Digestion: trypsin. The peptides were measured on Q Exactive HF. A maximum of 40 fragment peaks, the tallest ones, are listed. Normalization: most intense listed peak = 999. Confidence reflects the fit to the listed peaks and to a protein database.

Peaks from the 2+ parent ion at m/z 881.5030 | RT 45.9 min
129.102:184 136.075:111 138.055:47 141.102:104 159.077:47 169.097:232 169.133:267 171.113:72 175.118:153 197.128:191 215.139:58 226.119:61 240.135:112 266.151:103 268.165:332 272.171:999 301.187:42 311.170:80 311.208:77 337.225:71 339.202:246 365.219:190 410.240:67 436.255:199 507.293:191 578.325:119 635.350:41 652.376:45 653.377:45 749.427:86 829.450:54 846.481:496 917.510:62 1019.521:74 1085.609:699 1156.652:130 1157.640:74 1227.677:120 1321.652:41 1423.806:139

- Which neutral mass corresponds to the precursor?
  1760.991 Da, obtained as 2 × (m/z − 1.00728).

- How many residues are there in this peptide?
  19 residues.

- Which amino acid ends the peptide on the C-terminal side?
  Residue: arginine (R).

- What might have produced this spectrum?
  AVPAPVAAPAAPPPPPSVR, probability 0.99

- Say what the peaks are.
  141.102 int(PA-CO)
169.097 int(PA)
169.133 int(VP-CO)
171.113 b2
175.118 y1
197.128 int(VP)
240.135 int(AAP)
266.151 int(PAP)
268.165 b3
311.170 int(AAPA)
311.208 a4
339.202 b4
365.219 int(VPAP)
436.255 b5
507.293 int(PAPVAA)
635.350 y6-NH3
652.376 y6
749.427 y7
829.450 y8-NH3
846.481 y8
917.510 y9
1085.609 y11
1156.652 y12
1227.677 y13
1423.806 y15